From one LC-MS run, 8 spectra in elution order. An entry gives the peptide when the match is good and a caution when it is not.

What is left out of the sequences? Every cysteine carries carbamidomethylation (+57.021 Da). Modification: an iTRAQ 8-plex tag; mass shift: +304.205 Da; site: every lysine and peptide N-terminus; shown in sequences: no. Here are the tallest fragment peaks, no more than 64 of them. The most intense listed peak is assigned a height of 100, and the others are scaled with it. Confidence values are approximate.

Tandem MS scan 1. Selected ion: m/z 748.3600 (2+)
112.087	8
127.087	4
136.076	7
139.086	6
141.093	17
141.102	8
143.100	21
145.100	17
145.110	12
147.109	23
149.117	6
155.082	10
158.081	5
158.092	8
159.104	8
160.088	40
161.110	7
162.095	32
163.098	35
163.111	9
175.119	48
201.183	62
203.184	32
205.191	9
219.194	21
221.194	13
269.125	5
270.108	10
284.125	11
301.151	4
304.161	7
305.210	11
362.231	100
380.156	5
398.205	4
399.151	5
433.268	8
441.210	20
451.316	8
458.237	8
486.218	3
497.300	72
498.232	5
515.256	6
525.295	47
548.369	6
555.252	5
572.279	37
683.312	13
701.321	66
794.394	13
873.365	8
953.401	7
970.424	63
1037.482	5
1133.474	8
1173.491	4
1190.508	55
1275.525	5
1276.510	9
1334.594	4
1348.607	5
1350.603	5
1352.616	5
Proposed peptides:
- GYPGDEGGPGER via the M+1 peak: 0.99
Interpreted peaks:
112.087	8	R-NH3 immonium
127.087	4	PG-CO internal
136.076	7	Y immonium
139.086	6	n/a
141.093	17	n/a
141.102	8	n/a
143.100	21	n/a
145.100	17	n/a
145.110	12	n/a
147.109	23	n/a
149.117	6	n/a
155.082	10	PG internal
158.081	5	n/a
158.092	8	y1-NH3
159.104	8	n/a
160.088	40	n/a
161.110	7	n/a
162.095	32	n/a
163.098	35	n/a
163.111	9	n/a
175.119	48	y1
201.183	62	n/a
203.184	32	n/a
205.191	9	n/a
219.194	21	n/a
221.194	13	n/a
269.125	5	GGPG internal
270.108	10	PGD internal
284.125	11	PGE internal
301.151	4	n/a
304.161	7	y2
305.210	11	intact tag
362.231	100	b1
380.156	5	n/a
398.205	4	n/a
399.151	5	PGDE internal
433.268	8	n/a
441.210	20	y4-NH3
451.316	8	n/a
458.237	8	y4
486.218	3	n/a
497.300	72	a2
498.232	5	y5-NH3
515.256	6	y5
525.295	47	b2
548.369	6	n/a
555.252	5	y6-NH3
572.279	37	y6
683.312	13	y7-H2O
701.321	66	y7
794.394	13	b5
873.365	8	y9
953.401	7	y10-NH3
970.424	63	y10
1037.482	5	b8
1133.474	8	y11
1173.491	4	n/a
1190.508	55	n/a
1275.525	5	n/a
1276.510	9	n/a
1334.594	4	n/a
1348.607	5	n/a
1350.603	5	n/a
1352.616	5	n/a

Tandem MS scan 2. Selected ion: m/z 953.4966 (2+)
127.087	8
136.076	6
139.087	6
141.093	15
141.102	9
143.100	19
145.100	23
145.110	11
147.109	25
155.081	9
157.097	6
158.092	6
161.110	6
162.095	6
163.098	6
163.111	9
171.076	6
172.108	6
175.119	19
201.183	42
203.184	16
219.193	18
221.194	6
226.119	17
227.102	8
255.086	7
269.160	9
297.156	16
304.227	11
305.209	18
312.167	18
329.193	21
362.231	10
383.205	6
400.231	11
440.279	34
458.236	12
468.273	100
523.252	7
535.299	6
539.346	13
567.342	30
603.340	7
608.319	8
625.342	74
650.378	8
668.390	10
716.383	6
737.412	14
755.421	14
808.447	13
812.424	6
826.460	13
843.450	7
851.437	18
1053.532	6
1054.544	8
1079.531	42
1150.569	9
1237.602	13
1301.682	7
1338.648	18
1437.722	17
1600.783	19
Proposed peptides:
- YVTSAPMPEPQAPGR via the M+1 peak: 0.99
Interpreted peaks:
127.087	8	PG-CO internal
136.076	6	Y immonium
139.087	6	n/a
141.093	15	n/a
141.102	9	n/a
143.100	19	n/a
145.100	23	n/a
145.110	11	n/a
147.109	25	n/a
155.081	9	PG internal
157.097	6	n/a
158.092	6	y1-NH3
161.110	6	n/a
162.095	6	n/a
163.098	6	n/a
163.111	9	n/a
171.076	6	n/a
172.108	6	n/a
175.119	19	y1
201.183	42	n/a
203.184	16	n/a
219.193	18	n/a
221.194	6	n/a
226.119	17	PQ internal
227.102	8	PE internal
255.086	7	n/a
269.160	9	n/a
297.156	16	PQA internal
304.227	11	n/a
305.209	18	n/a
312.167	18	y3-NH3
329.193	21	y3
362.231	10	n/a
383.205	6	y4-NH3
400.231	11	y4
440.279	34	a1
458.236	12	n/a
468.273	100	b1
523.252	7	PEPQA internal
535.299	6	n/a
539.346	13	a2
567.342	30	b2
603.340	7	n/a
608.319	8	y6-NH3
625.342	74	y6
650.378	8	b3-H2O
668.390	10	b3
716.383	6	n/a
737.412	14	b4-H2O
755.421	14	b4
808.447	13	b5-H2O
812.424	6	n/a
826.460	13	b5
843.450	7	n/a
851.437	18	y8
1053.532	6	n/a
1054.544	8	n/a
1079.531	42	y10
1150.569	9	y11
1237.602	13	y12
1301.682	7	n/a
1338.648	18	y13
1437.722	17	y14
1600.783	19	n/a

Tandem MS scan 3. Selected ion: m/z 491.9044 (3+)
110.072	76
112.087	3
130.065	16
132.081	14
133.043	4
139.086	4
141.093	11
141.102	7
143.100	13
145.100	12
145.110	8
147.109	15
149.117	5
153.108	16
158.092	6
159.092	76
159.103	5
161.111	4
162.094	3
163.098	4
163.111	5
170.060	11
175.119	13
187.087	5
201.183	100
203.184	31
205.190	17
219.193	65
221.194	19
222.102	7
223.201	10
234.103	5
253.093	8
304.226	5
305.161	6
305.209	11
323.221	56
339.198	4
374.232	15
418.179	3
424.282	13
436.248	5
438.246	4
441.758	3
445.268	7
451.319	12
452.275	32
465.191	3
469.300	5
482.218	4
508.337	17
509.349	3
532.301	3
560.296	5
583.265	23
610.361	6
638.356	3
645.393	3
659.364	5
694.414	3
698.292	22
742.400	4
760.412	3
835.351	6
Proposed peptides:
- FWHDTCFR via the M+1 peak: 0.95
Interpreted peaks:
110.072	76	H immonium
112.087	3	R-NH3 immonium
130.065	16	n/a
132.081	14	n/a
133.043	4	C(cam) immonium
139.086	4	n/a
141.093	11	n/a
141.102	7	n/a
143.100	13	n/a
145.100	12	n/a
145.110	8	n/a
147.109	15	n/a
149.117	5	n/a
153.108	16	n/a
158.092	6	y1-NH3
159.092	76	W immonium
159.103	5	n/a
161.111	4	n/a
162.094	3	n/a
163.098	4	n/a
163.111	5	n/a
170.060	11	n/a
175.119	13	y1
187.087	5	n/a
201.183	100	n/a
203.184	31	n/a
205.190	17	n/a
219.193	65	n/a
221.194	19	n/a
222.102	7	n/a
223.201	10	n/a
234.103	5	n/a
253.093	8	n/a
304.226	5	n/a
305.161	6	y2-NH3
305.209	11	n/a
323.221	56	n/a
339.198	4	n/a
374.232	15	n/a
418.179	3	y6++
424.282	13	a1
436.248	5	n/a
438.246	4	n/a
441.758	3	n/a
445.268	7	n/a
451.319	12	n/a
452.275	32	n/a
465.191	3	y3-NH3
469.300	5	n/a
482.218	4	y3
508.337	17	n/a
509.349	3	n/a
532.301	3	n/a
560.296	5	n/a
583.265	23	y4
610.361	6	a2
638.356	3	b2
645.393	3	n/a
659.364	5	n/a
694.414	3	n/a
698.292	22	y5
742.400	4	n/a
760.412	3	n/a
835.351	6	y6

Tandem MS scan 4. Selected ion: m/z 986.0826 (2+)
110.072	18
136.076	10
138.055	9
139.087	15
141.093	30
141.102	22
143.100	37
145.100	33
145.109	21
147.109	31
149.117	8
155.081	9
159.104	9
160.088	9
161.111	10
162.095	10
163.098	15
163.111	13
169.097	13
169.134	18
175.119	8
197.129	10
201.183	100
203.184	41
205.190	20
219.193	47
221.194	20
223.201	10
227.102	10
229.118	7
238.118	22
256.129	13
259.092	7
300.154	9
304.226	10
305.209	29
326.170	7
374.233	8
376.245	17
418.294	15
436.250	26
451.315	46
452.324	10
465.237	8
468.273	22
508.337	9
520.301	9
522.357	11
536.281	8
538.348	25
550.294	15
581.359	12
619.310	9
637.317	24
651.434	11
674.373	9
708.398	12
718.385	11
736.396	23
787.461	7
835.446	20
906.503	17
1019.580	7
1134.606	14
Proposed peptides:
- MNSVVALDLAISK via the M+2 peak: 0.99
Interpreted peaks:
110.072	18	n/a
136.076	10	n/a
138.055	9	n/a
139.087	15	n/a
141.093	30	n/a
141.102	22	n/a
143.100	37	n/a
145.100	33	n/a
145.109	21	n/a
147.109	31	n/a
149.117	8	n/a
155.081	9	n/a
159.104	9	n/a
160.088	9	n/a
161.111	10	n/a
162.095	10	n/a
163.098	15	n/a
163.111	13	n/a
169.097	13	n/a
169.134	18	n/a
175.119	8	n/a
197.129	10	n/a
201.183	100	n/a
203.184	41	n/a
205.190	20	n/a
219.193	47	n/a
221.194	20	n/a
223.201	10	n/a
227.102	10	n/a
229.118	7	n/a
238.118	22	n/a
256.129	13	n/a
259.092	7	n/a
300.154	9	ALD internal
304.226	10	n/a
305.209	29	intact tag
326.170	7	n/a
374.233	8	n/a
376.245	17	n/a
418.294	15	n/a
436.250	26	b1
451.315	46	y1
452.324	10	n/a
465.237	8	n/a
468.273	22	n/a
508.337	9	n/a
520.301	9	n/a
522.357	11	n/a
536.281	8	n/a
538.348	25	y2
550.294	15	b2
581.359	12	n/a
619.310	9	b3-H2O
637.317	24	b3
651.434	11	y3
674.373	9	n/a
708.398	12	a4
718.385	11	b4-H2O
736.396	23	b4
787.461	7	n/a
835.446	20	n/a
906.503	17	b6
1019.580	7	b7
1134.606	14	b8

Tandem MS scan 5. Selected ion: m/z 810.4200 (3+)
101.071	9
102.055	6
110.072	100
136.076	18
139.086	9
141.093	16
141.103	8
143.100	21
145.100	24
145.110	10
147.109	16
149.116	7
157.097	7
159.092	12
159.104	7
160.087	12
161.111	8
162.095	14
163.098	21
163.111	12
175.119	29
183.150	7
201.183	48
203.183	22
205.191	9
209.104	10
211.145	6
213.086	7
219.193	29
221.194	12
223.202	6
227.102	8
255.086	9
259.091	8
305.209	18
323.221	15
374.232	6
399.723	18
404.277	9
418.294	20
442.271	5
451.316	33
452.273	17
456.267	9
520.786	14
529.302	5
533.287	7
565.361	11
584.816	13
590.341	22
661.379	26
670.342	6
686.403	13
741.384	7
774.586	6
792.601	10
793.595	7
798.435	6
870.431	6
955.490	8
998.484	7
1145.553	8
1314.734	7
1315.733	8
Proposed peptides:
- GLDAHLEQIFQEAHGMVAR via the M+3 peak: 0.95
Interpreted peaks:
101.071	9	Q immonium
102.055	6	E immonium
110.072	100	H immonium
136.076	18	n/a
139.086	9	n/a
141.093	16	n/a
141.103	8	n/a
143.100	21	n/a
145.100	24	n/a
145.110	10	n/a
147.109	16	n/a
149.116	7	n/a
157.097	7	n/a
159.092	12	n/a
159.104	7	n/a
160.087	12	n/a
161.111	8	n/a
162.095	14	n/a
163.098	21	n/a
163.111	12	n/a
175.119	29	y1
183.150	7	n/a
201.183	48	n/a
203.183	22	n/a
205.191	9	n/a
209.104	10	n/a
211.145	6	n/a
213.086	7	n/a
219.193	29	n/a
221.194	12	n/a
223.202	6	n/a
227.102	8	n/a
255.086	9	n/a
259.091	8	n/a
305.209	18	n/a
323.221	15	n/a
374.232	6	n/a
399.723	18	b5++
404.277	9	n/a
418.294	20	n/a
442.271	5	n/a
451.316	33	n/a
452.273	17	n/a
456.267	9	b6++
520.786	14	b7++
529.302	5	n/a
533.287	7	y5
565.361	11	n/a
584.816	13	b8++
590.341	22	b3
661.379	26	b4
670.342	6	y6
686.403	13	n/a
741.384	7	y7
774.586	6	n/a
792.601	10	n/a
793.595	7	n/a
798.435	6	b5
870.431	6	y8
955.490	8	n/a
998.484	7	y9
1145.553	8	y10
1314.734	7	n/a
1315.733	8	n/a

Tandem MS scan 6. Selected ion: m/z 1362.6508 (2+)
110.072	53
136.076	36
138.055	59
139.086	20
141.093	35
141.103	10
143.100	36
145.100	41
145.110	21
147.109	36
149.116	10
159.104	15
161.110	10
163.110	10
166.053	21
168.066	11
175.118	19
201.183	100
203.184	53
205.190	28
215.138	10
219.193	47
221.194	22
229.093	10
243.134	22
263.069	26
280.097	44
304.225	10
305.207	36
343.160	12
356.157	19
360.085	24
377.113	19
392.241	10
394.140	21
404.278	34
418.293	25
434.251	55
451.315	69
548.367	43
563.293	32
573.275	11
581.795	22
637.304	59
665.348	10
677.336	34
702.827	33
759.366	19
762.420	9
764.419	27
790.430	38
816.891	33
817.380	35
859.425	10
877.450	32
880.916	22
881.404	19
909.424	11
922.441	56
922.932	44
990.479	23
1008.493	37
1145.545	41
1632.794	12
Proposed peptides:
- EENLSMHQMLDQTLLELNNM[Oxidation] via the M+1 peak: 0.98
Interpreted peaks:
110.072	53	H immonium
136.076	36	n/a
138.055	59	n/a
139.086	20	n/a
141.093	35	n/a
141.103	10	n/a
143.100	36	n/a
145.100	41	n/a
145.110	21	n/a
147.109	36	n/a
149.116	10	n/a
159.104	15	n/a
161.110	10	n/a
163.110	10	n/a
166.053	21	y1
168.066	11	n/a
175.118	19	n/a
201.183	100	n/a
203.184	53	n/a
205.190	28	n/a
215.138	10	n/a
219.193	47	n/a
221.194	22	n/a
229.093	10	n/a
243.134	22	n/a
263.069	26	y2-NH3
280.097	44	y2
304.225	10	n/a
305.207	36	n/a
343.160	12	n/a
356.157	19	n/a
360.085	24	n/a
377.113	19	y3-NH3
392.241	10	n/a
394.140	21	y3
404.278	34	n/a
418.293	25	n/a
434.251	55	b1
451.315	69	n/a
548.367	43	n/a
563.293	32	b2
573.275	11	n/a
581.795	22	n/a
637.304	59	n/a
665.348	10	n/a
677.336	34	b3
702.827	33	n/a
759.366	19	b10++
762.420	9	n/a
764.419	27	n/a
790.430	38	b4
816.891	33	b11++
817.380	35	n/a
859.425	10	n/a
877.450	32	b5
880.916	22	b12++
881.404	19	n/a
909.424	11	n/a
922.441	56	b13-H2O++
922.932	44	b13-NH3++
990.479	23	b6-H2O
1008.493	37	b6
1145.545	41	b7
1632.794	12	b11

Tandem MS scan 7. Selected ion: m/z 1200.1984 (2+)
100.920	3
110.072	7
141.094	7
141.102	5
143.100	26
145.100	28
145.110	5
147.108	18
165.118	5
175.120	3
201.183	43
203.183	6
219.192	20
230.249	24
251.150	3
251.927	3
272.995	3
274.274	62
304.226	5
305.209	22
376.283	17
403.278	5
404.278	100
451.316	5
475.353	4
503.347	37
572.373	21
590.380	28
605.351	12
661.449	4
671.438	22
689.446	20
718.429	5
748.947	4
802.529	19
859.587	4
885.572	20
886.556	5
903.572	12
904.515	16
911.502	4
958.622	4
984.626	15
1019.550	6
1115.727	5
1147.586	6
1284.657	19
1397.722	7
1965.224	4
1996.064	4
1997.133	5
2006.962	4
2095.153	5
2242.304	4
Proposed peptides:
- VVSVLTVLHQDWLN[Ammonia-loss]GK: 0.70
- none of these: 0.30
Interpreted peaks:
100.920	3	n/a
110.072	7	H immonium
141.094	7	n/a
141.102	5	n/a
143.100	26	n/a
145.100	28	n/a
145.110	5	n/a
147.108	18	n/a
165.118	5	n/a
175.120	3	n/a
201.183	43	n/a
203.183	6	n/a
219.192	20	n/a
230.249	24	n/a
251.150	3	LH internal
251.927	3	n/a
272.995	3	n/a
274.274	62	n/a
304.226	5	n/a
305.209	22	intact tag
376.283	17	a1
403.278	5	n/a
404.278	100	b1
451.316	5	y1
475.353	4	a2
503.347	37	b2
572.373	21	b3-H2O
590.380	28	b3
605.351	12	y3
661.449	4	a4
671.438	22	b4-H2O
689.446	20	b4
718.429	5	y4
748.947	4	n/a
802.529	19	b5
859.587	4	n/a
885.572	20	b6-H2O
886.556	5	n/a
903.572	12	b6
904.515	16	y5
911.502	4	n/a
958.622	4	n/a
984.626	15	b7-H2O
1019.550	6	y6
1115.727	5	b8
1147.586	6	n/a
1284.657	19	y8
1397.722	7	n/a
1965.224	4	n/a
1996.064	4	n/a
1997.133	5	n/a
2006.962	4	n/a
2095.153	5	n/a
2242.304	4	n/a

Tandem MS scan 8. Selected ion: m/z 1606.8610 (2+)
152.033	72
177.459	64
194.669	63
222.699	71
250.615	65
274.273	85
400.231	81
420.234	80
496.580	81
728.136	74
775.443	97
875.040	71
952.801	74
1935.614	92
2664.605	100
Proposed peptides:
- DELLFPSWEALFSGSEGPLKPGAR via the M+1 peak: 0.60
- none of these: 0.40
Interpreted peaks:
152.033	72	n/a
177.459	64	n/a
194.669	63	n/a
222.699	71	n/a
250.615	65	n/a
274.273	85	n/a
400.231	81	y4
420.234	80	b1
496.580	81	n/a
728.136	74	n/a
775.443	97	b4
875.040	71	n/a
952.801	74	n/a
1935.614	92	n/a
2664.605	100	n/a

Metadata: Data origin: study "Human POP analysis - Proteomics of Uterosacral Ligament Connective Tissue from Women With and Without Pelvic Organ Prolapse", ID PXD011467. The sample derives from Homo sapiens. The sample: material: uterosacral ligament connective tissue. Cleavage enzyme: trypsin. Spectra from Q Exactive.